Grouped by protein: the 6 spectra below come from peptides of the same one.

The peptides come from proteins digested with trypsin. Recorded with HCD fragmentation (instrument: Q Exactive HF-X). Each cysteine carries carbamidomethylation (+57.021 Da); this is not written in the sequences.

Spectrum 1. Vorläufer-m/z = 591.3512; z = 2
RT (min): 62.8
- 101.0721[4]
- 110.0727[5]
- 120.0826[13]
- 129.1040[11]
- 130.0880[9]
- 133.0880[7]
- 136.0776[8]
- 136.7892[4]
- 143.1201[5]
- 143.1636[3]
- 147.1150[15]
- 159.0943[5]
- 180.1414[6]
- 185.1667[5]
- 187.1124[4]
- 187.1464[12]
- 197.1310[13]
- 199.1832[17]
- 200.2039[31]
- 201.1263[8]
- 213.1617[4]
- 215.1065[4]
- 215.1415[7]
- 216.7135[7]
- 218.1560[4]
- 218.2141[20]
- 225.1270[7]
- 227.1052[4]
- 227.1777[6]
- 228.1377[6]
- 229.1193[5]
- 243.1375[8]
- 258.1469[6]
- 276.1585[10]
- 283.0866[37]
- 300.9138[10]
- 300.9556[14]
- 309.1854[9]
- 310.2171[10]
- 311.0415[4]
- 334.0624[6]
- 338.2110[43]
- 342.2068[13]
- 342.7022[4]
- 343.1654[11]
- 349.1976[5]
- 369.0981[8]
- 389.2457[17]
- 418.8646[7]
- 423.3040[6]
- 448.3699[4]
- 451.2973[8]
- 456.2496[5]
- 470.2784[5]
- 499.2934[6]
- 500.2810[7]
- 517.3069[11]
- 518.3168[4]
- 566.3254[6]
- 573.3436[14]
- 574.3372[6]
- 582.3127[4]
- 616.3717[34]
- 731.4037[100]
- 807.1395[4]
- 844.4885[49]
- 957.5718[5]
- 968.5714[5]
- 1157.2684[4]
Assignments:
mz,ion
147.1150,y_1
276.1585,y_2
389.2457,y_3
517.3069,y_4
616.3717,y_5
731.4037,y_6
844.4885,y_7
957.5718,y_8
225.1270,b_2
338.2110,b_3
451.2973,b_4
566.3254,b_5
129.1040,y_1-H2O
130.0880,y_1-NH3
258.1469,y_2-H2O
499.2934,y_4-H2O
500.2810,y_4-NH3
470.2784,y_8-H2O++
197.1310,a_2
310.2171,a_3
423.3040,a_4
199.1832,internal-LL-CO
201.1263,internal-LD-CO
215.1065,internal-DV
215.1415,internal-LE-CO
227.1777,internal-LL
228.1377,internal-VQ
229.1193,internal-LD
243.1375,internal-LE
342.2068,internal-LLD
343.1654,internal-DVQ
456.2496,internal-LDVQ
101.0721,Q immonium
Best match: [-17.0265]-QLLLDVQLEK (prob. 0.99)

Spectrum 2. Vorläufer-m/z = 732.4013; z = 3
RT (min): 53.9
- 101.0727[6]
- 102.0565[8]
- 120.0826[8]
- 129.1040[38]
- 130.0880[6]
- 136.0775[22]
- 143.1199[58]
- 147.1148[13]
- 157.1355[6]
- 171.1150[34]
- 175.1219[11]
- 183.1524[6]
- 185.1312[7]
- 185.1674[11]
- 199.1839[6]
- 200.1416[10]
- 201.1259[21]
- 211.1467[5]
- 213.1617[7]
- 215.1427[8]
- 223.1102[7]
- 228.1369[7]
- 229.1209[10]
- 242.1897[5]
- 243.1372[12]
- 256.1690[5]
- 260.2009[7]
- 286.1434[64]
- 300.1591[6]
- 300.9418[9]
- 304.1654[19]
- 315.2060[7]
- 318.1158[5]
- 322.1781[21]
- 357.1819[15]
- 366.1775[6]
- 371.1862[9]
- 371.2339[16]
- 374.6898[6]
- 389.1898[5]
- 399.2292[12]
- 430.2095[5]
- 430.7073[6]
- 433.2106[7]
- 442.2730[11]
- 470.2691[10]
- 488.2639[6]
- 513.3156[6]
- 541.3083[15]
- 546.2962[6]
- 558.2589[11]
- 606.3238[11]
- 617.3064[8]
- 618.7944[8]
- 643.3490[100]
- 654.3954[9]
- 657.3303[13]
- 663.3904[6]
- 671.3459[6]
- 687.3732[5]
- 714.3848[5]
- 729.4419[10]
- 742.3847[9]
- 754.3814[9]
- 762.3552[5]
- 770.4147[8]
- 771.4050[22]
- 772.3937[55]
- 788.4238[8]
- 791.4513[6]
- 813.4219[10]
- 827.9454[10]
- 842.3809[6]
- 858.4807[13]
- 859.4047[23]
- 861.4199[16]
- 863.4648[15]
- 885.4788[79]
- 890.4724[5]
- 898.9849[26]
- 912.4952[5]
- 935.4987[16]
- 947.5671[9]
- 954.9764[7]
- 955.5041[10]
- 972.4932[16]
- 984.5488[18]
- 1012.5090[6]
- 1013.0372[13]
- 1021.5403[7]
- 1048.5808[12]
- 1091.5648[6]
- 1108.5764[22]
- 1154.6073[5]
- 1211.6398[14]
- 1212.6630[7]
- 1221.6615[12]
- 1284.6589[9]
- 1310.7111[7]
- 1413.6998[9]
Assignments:
mz,ion
175.1219,y_1
304.1654,y_2
433.2106,y_3
546.2962,y_4
643.3490,y_5
322.1781,y_5++
772.3937,y_6
885.4788,y_7
984.5488,y_8
1284.6589,y_11
1413.6998,y_12
771.4050,y_13++
827.9454,y_14++
863.4648,y_15++
898.9849,y_16++
1013.0372,y_18++
171.1150,b_2
286.1434,b_3
399.2292,b_4
470.2691,b_5
541.3083,b_6
654.3954,b_7
1211.6398,b_12
606.3238,b_12++
1310.7111,b_13
754.3814,y_6-H2O
890.4724,y_16-NH3++
143.1199,a_2
371.2339,a_4
442.2730,a_5
157.1355,internal-IA-CO
183.1524,internal-PL-CO
185.1312,internal-IA
185.1674,internal-VI-CO
201.1259,internal-LD-CO
211.1467,internal-PL
213.1617,internal-VI
215.1427,internal-IE-CO
229.1209,internal-LD
242.1897,internal-IK
243.1372,internal-IE
256.1690,internal-IAA
300.1591,internal-DIA
102.0565,E immonium
Best match: GLDIAAIKEGNEVIEPLEER (prob. 0.99)

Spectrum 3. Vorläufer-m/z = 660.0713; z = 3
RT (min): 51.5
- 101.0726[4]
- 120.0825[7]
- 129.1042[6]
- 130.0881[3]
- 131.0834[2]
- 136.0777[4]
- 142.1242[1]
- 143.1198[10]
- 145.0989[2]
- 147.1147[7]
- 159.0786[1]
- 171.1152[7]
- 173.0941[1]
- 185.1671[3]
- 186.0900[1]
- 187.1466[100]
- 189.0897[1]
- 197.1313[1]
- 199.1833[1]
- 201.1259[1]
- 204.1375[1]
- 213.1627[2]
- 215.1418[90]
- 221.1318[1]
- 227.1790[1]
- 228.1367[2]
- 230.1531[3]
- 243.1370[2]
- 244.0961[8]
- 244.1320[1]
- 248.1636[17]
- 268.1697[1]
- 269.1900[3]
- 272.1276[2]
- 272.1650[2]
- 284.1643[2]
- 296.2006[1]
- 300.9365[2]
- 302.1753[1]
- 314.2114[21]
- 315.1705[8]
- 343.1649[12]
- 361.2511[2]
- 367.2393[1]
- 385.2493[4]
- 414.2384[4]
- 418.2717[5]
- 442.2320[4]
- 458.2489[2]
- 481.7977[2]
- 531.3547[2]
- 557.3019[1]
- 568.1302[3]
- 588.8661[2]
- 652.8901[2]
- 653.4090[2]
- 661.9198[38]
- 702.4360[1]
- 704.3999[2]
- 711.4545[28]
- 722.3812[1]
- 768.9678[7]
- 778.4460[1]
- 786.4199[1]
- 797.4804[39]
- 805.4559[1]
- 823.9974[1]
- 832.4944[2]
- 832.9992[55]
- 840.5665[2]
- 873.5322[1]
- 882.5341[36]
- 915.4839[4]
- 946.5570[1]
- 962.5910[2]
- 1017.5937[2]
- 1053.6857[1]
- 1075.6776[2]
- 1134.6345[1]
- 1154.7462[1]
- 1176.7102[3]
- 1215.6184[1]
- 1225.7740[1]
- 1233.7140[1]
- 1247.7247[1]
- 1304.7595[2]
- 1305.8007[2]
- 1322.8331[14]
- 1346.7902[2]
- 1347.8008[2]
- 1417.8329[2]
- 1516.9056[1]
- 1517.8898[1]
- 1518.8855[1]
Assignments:
mz,ion
147.1147,y_1
248.1636,y_2
361.2511,y_3
418.2717,y_4
531.3547,y_5
840.5665,y_8
1053.6857,y_10
1154.7462,y_11
1225.7740,y_12
1322.8331,y_13
661.9198,y_13++
711.4545,y_14++
768.9678,y_15++
797.4804,y_16++
832.9992,y_17++
882.5341,y_18++
215.1418,b_2
314.2114,b_3
385.2493,b_4
557.3019,b_6
129.1042,y_1-H2O
130.0881,y_1-NH3
230.1531,y_2-H2O
201.1259,y_4-NH3++
1305.8007,y_13-NH3
653.4090,y_13-NH3++
823.9974,y_17-H2O++
873.5322,y_18-H2O++
197.1313,b_2-H2O
296.2006,b_3-H2O
367.2393,b_4-H2O
187.1466,a_2
131.0834,internal-TG-CO
143.1198,internal-VA-CO
145.0989,internal-AT-CO
159.0786,internal-TG
171.1152,internal-VA
173.0941,internal-AT
185.1671,internal-LV-CO
199.1833,internal-LL-CO
213.1627,internal-LV
227.1790,internal-LL
228.1367,internal-VAG
244.0961,internal-AGD
268.1697,internal-VPA
272.1276,internal-GDV
272.1650,internal-GIT
343.1649,internal-VAGD
Best match: TLVAGDVPATGRPVLLGITK (prob. 0.99)

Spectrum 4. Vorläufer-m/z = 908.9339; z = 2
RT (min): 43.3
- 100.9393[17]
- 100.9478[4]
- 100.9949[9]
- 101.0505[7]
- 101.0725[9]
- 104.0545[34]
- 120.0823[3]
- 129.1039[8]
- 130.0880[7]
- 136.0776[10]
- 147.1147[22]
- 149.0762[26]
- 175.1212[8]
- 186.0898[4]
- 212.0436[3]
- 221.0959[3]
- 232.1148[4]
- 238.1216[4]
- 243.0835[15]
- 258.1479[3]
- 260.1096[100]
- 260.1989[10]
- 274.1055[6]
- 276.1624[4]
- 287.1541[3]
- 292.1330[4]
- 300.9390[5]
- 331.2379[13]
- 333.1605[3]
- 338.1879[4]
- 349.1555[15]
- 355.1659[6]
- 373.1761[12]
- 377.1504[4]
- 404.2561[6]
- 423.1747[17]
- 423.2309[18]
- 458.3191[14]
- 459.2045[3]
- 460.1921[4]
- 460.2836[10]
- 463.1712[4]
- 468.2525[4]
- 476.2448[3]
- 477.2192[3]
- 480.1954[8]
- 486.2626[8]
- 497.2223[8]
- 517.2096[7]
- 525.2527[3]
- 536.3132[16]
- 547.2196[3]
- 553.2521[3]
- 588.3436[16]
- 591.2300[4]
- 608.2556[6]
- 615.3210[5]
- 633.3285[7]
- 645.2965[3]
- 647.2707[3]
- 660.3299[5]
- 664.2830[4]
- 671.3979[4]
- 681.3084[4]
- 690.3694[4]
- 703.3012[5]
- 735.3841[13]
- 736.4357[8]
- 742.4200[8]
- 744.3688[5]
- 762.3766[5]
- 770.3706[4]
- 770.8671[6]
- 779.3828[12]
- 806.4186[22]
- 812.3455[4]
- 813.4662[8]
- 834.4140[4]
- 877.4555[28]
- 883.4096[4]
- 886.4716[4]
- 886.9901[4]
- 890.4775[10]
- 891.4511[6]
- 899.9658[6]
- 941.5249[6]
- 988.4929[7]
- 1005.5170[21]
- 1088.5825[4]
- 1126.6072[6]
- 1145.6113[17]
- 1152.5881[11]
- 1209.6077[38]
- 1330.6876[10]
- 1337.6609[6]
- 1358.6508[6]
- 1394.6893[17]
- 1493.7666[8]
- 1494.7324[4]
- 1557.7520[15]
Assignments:
mz,ion
147.1147,y_1
260.1989,y_2
331.2379,y_3
460.2836,y_4
588.3436,y_6
735.3841,y_7
806.4186,y_8
877.4555,y_9
1005.5170,y_10
1152.5881,y_11
1209.6077,y_12
1337.6609,y_13
1394.6893,y_14
1557.7520,y_15
779.3828,y_15++
260.1096,b_2
423.1747,b_3
480.1954,b_4
608.2556,b_5
812.3455,b_7
129.1039,y_1-H2O
130.0880,y_1-NH3
742.4200,y_8-CH4SO
988.4929,y_10-NH3
1088.5825,y_11-CH4SO
1145.6113,y_12-CH4SO
660.3299,y_13-H2O++
1330.6876,y_14-CH4SO
770.3706,y_15-H2O++
770.8671,y_15-NH3++
834.4140,y_16-H2O++
243.0835,b_2-NH3
463.1712,b_4-NH3
591.2300,b_5-NH3
647.2707,b_6-H2O
232.1148,a_2
186.0898,internal-GQ
221.0959,internal-YG
292.1330,internal-QY
333.1605,internal-QGF
349.1555,internal-QYG
101.0725,Q immonium
104.0545,M immonium
120.0823,F immonium
136.0776,Y immonium
Best match: MQYGQGFQAAM[+15.9949]GAEAIK (prob. 0.99)

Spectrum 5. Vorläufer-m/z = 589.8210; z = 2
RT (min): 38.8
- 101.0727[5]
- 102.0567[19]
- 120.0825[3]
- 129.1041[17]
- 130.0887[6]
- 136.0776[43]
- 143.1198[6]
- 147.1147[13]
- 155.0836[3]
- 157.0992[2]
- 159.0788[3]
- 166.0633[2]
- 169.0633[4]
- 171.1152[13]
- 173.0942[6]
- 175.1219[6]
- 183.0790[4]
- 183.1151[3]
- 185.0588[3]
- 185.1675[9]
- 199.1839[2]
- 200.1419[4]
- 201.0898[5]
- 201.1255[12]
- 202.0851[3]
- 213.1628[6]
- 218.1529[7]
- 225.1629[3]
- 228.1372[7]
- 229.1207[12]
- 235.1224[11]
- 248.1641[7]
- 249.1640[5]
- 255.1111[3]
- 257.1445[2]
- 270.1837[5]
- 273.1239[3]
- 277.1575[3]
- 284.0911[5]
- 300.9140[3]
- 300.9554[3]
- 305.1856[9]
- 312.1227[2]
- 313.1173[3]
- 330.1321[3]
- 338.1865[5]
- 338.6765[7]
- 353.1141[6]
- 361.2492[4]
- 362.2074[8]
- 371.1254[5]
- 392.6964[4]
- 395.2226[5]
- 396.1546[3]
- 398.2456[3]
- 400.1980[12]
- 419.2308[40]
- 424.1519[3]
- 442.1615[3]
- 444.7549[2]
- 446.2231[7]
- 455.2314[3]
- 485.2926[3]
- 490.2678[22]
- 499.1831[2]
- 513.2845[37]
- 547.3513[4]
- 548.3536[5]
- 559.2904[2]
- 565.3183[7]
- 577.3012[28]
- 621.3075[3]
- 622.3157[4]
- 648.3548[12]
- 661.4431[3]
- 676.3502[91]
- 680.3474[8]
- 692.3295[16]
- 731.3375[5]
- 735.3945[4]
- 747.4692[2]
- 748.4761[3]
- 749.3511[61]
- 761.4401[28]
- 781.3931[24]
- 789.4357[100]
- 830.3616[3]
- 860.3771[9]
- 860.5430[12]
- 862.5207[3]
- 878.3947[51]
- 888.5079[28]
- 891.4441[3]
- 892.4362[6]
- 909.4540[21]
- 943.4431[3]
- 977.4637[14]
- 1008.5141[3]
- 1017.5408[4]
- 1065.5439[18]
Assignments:
mz,ion
175.1219,y_1
338.1865,y_2
565.3183,y_4
680.3474,y_5
781.3931,y_6
909.4540,y_7
455.2314,y_7++
1008.5141,y_8
1065.5439,y_9
171.1152,b_2
270.1837,b_3
398.2456,b_4
891.4441,y_7-H2O
892.4362,y_7-NH3
446.2231,y_7-H2O++
143.1198,a_2
101.0727,Q immonium
136.0776,Y immonium
Best match: IGVQTDNIYR (prob. 0.99)
Probable co-eluting peptide: RNEIYLVEGDSAGGSAK [z=3] - y_1 147.1147, y_2 218.1529, y_3 305.1856, y_4 362.2074, b_3 400.1980, y_5 419.2308, y_6 490.2678, b_4 513.2845, y_7 577.3012, b_5 676.3502, y_8 692.3295, y_9 749.3511, b_6 789.4357, y_10 878.3947, b_7 888.5079, y_11 977.4637

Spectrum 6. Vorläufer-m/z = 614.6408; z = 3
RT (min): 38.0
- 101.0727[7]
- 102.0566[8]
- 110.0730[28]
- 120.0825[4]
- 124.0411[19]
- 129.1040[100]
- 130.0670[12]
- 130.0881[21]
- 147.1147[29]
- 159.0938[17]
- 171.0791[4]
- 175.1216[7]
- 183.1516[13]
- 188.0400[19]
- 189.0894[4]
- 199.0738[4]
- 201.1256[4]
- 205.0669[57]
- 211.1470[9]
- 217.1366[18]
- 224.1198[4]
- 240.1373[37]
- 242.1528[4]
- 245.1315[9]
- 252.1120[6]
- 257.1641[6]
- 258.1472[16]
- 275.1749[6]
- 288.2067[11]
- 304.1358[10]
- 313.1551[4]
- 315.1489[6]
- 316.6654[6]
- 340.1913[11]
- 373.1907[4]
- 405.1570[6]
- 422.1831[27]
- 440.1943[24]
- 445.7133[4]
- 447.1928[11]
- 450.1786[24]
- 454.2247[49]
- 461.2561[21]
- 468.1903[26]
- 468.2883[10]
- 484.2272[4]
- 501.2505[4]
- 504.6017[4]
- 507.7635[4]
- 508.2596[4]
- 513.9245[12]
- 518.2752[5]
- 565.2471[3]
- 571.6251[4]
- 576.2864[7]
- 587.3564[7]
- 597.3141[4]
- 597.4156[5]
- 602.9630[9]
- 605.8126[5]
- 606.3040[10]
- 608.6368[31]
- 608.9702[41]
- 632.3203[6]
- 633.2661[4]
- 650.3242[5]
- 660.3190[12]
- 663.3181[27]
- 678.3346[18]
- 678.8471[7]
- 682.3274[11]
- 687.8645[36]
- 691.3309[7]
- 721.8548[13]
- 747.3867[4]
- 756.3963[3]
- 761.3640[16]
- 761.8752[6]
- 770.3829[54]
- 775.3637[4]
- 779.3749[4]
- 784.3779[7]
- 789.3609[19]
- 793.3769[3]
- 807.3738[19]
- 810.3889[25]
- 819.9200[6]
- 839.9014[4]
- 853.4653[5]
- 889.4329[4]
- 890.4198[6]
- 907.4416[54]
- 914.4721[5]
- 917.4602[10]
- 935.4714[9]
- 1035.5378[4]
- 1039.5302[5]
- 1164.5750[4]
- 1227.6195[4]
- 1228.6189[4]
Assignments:
mz,ion
147.1147,y_1
275.1749,y_2
461.2561,y_3
576.2864,y_4
663.3181,y_5
810.3889,y_6
907.4416,y_7
454.2247,y_7++
1035.5378,y_8
518.2752,y_8++
1164.5750,y_9
687.8645,y_11++
756.3963,y_12++
504.6017,y_12+++
571.6251,y_14+++
468.1903,b_4
565.2471,b_5
678.3346,b_6
807.3738,b_7
935.4714,b_8
691.3309,b_12++
784.3779,b_13++
129.1040,y_1-H2O
130.0881,y_1-NH3
257.1641,y_2-H2O
258.1472,y_2-NH3
889.4329,y_7-H2O
890.4198,y_7-NH3
445.7133,y_7-NH3++
747.3867,y_12-H2O++
199.0738,b_2-H2O
450.1786,b_4-H2O
660.3190,b_6-H2O
789.3609,b_7-H2O
917.4602,b_8-H2O
507.7635,b_9-H2O++
682.3274,b_12-H2O++
775.3637,b_13-H2O++
102.0566,a_1
189.0894,a_2
440.1943,a_4
779.3749,a_7
608.6368,prec-H2O+++
608.9702,prec-NH3+++
183.1516,internal-PI-CO
211.1470,internal-PI
217.1366,internal-PF-CO
245.1315,internal-PF
252.1120,internal-NH
315.1489,internal-WQ
340.1913,internal-PIE
447.1928,internal-PFSD
468.2883,internal-PIEK
101.0727,Q immonium
110.0730,H immonium
120.0825,F immonium
159.0938,W immonium
Best match: ESNHPIEKPFSDWQK (prob. 0.99)
Probable co-eluting peptide: GM[+15.9949]VPSGASTGEHEAVELR [z=3] - y_1 175.1216, b_2 205.0669, y_2 288.2067, b_3 304.1358, y_5 587.3564, y_7 853.4653, y_9 1039.5302, y_11 1227.6195

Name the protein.
DNA-directed RNA polymerase subunit beta' (rpoC, A0AAW9JXY1, Carnobacterium maltaromaticum).

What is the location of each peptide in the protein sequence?
MQYGQGFQAAMGAEAIK (160-176), QLLLDVQLEK (177-186), IGVQTDNIYR (537-546), ESNHPIEKPFSDWQK (547-561), GLDIAAIKEGNEVIEPLEER (830-849), TLVAGDVPATGRPVLLGITK (1114-1133).

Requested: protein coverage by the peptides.
Coverage 8% (92/1215 residues).